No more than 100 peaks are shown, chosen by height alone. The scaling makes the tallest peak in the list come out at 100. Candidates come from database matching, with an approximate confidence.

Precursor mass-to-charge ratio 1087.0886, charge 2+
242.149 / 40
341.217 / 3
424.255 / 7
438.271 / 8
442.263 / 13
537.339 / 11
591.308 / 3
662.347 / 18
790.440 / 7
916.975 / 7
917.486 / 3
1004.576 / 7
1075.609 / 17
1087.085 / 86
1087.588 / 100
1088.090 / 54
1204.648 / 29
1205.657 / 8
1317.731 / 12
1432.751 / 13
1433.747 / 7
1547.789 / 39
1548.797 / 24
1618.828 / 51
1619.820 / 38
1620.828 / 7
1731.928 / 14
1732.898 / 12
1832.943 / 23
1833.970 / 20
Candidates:
- GAIVTLADDIEATLKASEISR	98%
Modified residues: none
Chemical formula: C93H161N25O34
Error: -0.5 ppm
Share of listed intensity explained: 94%
Bond coverage: 13 of 20
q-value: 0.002
Organism: Pseudomonas putida
Measured neutral mass: 2172.163 Da
Stretches of unproven order: G1-I3, T13-L14, S17-R21
Explained peaks:
ion	m/z
p(2+) isotope	1087.588
p(2+)	1087.085
p(2+) 2nd isotope	1088.090
y15	1618.828
b3	242.149
y14	1547.789
y15 isotope	1619.820
y11	1204.648
y14 isotope	1548.797
y17	1832.943
y6	662.347
y10	1075.609
y16	1731.928
b5	442.263
y13	1432.751
y12	1317.731
b6-18	537.339
y11 isotope	1205.657
y7	790.440
y15 2nd isotope	1620.828
b5-18	424.255
y9	1004.576
y17(2+)	916.975
y13 isotope	1433.747
b4	341.217
y5	591.308

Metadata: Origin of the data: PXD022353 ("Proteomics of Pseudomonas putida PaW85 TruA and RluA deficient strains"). The biological material was derived from Pseudomonas putida KT2440. Cleavage enzyme: trypsin. Recorded on LTQ Orbitrap XL.